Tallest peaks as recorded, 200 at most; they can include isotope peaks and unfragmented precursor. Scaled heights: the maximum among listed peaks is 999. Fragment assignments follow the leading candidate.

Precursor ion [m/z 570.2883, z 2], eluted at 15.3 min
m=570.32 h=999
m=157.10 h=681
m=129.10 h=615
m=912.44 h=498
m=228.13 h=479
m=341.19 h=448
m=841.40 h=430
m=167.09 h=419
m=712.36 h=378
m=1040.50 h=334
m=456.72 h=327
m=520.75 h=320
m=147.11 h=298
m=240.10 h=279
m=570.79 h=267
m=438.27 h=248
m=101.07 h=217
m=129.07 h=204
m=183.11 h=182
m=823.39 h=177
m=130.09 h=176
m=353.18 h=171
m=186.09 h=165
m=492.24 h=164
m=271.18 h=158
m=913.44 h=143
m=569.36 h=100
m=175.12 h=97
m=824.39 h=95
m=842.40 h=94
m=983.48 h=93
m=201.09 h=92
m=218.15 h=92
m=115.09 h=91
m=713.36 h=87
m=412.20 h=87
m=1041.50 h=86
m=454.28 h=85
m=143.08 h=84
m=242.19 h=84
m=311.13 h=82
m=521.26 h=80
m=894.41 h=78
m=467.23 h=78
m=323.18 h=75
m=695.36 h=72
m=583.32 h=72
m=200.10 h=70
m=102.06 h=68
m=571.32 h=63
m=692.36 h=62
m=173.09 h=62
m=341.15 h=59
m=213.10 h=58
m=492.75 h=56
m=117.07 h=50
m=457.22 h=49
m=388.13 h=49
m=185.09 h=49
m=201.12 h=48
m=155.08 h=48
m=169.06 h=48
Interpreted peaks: int(GA-CO) 101.07 | immonium E 102.06 | int(AA-CO) 115.09 | int(GA) 129.07 | a2 129.10 | y1-NH3 130.09 | int(AA) 143.08 | y1 147.11 | b2 157.10 | int(AE-CO) 173.09 | int(GAA) 200.10 | int(AE) 201.09 | b3 228.13 | y2-H2O 323.18 | y2 341.19 | int(EEE) 388.13 | y6-H2O++ 412.20 | y3 454.28 | y7++ 456.72 | y7++ M+1 457.22 | y8++ 492.24 | y8++ M+1 492.75 | y9++ 520.75 | y9++ M+1 521.26 | y4 583.32 | y5 712.36 | y5 M+1 713.36 | y6-H2O 823.39 | y6-H2O M+1 824.39 | y6 841.40 | y6 M+1 842.40 | y7 912.44 | y7 M+1 913.44 | y8 983.48 | y9 1040.50 | y9 M+1 1041.50
Candidate: VGAAEEELH(cam)K
Estimated confidence: 90%
Modified residues: carbamidomethylation on H9; Mass error: +0.2 ppm; Cleavages seen: 9 of 9; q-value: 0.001; Protein: Ribosome-binding protein 1 (Rrbp1, Q99PL5); Position in protein: 1359-1368; Taxon: Mus musculus

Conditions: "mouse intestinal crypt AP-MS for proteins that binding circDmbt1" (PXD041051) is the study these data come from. The sample was taken from Mus musculus. Sample conditions: material: intestinal crypt protein extract; treatment: circDmbt1 RNA probe pull-down; extract: biotin RNA probe pull-down eluate. Protein digestion was performed with trypsin. Mass spectrometer Q Exactive, fragmentation HCD.